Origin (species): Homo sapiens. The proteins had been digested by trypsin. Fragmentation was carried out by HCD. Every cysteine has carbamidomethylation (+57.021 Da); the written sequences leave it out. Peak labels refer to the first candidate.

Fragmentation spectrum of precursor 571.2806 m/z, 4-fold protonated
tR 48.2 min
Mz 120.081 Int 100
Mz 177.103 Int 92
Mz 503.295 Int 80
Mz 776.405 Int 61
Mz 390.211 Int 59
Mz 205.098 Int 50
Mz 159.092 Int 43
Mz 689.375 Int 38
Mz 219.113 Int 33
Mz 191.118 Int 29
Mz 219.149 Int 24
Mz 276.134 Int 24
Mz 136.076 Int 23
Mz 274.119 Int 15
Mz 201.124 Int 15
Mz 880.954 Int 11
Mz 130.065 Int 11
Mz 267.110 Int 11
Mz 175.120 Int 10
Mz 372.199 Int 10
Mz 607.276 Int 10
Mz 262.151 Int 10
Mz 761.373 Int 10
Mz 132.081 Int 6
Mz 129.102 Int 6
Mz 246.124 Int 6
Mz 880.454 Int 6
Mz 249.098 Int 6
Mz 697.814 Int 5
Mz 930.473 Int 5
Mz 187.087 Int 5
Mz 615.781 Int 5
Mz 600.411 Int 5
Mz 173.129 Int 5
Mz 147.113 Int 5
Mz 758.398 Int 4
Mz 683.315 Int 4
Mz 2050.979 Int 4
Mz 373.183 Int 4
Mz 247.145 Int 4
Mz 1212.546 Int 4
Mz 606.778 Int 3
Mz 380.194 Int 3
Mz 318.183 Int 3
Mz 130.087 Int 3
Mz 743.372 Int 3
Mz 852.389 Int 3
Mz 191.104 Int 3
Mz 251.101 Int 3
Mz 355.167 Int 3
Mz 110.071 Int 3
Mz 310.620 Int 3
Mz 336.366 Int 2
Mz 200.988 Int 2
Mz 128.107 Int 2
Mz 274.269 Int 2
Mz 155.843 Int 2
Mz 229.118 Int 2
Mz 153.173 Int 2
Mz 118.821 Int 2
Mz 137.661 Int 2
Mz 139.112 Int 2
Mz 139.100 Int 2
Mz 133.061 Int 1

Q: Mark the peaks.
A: 110.071 = imm H, 136.076 = imm Y, 159.092 = imm W, 173.129 = internal IS-CO, 175.120 = y1, 201.124 = internal IS, 246.124 = internal SW-CO, 247.145 = b4²⁺, 249.098 = b2-H2O, 262.151 = y2, 267.110 = b2, 274.119 = internal SW, 372.199 = y3-H2O, 373.183 = y3-NH3, 380.194 = b3, 390.211 = y3, 503.295 = y4, 606.778 = b10-H2O²⁺, 607.276 = b10-NH3²⁺, 615.781 = b10²⁺, 689.375 = y5, 743.372 = b6-H2O, 758.398 = y6-H2O, 761.373 = b6, 776.405 = y6, 1212.546 = b10-H2O

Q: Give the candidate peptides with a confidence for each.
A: EHIIHMPQEDYISWLQSR (0.99)

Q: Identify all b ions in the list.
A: b2, b3, b4, b6 and b10.